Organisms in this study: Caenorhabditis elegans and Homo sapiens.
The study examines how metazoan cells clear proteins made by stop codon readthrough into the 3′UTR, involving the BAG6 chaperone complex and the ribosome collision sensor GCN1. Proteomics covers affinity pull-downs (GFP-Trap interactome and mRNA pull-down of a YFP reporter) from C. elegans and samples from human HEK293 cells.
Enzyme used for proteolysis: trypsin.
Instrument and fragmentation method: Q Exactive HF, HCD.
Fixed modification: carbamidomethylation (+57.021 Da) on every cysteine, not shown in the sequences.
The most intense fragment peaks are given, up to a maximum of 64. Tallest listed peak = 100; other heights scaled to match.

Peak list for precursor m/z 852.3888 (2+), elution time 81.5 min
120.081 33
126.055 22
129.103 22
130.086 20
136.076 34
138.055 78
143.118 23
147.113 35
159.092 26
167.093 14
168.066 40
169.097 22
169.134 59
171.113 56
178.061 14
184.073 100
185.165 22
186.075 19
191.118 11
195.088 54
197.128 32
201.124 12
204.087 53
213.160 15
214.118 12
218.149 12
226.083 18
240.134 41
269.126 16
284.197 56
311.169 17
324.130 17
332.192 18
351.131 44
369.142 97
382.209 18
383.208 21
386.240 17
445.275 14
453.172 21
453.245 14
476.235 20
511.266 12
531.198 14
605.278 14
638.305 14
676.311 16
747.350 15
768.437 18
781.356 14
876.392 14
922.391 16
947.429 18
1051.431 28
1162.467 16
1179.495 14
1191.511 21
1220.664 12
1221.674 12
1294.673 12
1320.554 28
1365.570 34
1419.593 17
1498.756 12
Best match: AAPVWQECSDDINAK - secure, 99%
Elemental formula: C72H110N20O26S
Calculated mass: 1702.7621 Da
Precursor error: +0.6 ppm
Matched intensity: 19%
Bonds covered: 10 of 14
From protein: Carboxypeptidase (ctsa-2, Q94269)
Position in protein: 402-416
Taxon: Caenorhabditis elegans
Observed mass: 1702.763 Da
Termini: one end was not made by the enzyme
Fragment ions:
240.134 b3
147.113 y1
1365.570 y11
1051.431 y9
159.092 imm(W)
129.103 y1-H2O
130.086 y1-NH3
332.192 y3
922.391 y8
1162.467 y10-NH3
1179.495 y10
445.275 y4
781.356 y13^2+
201.124 y2-NH3
218.149 y2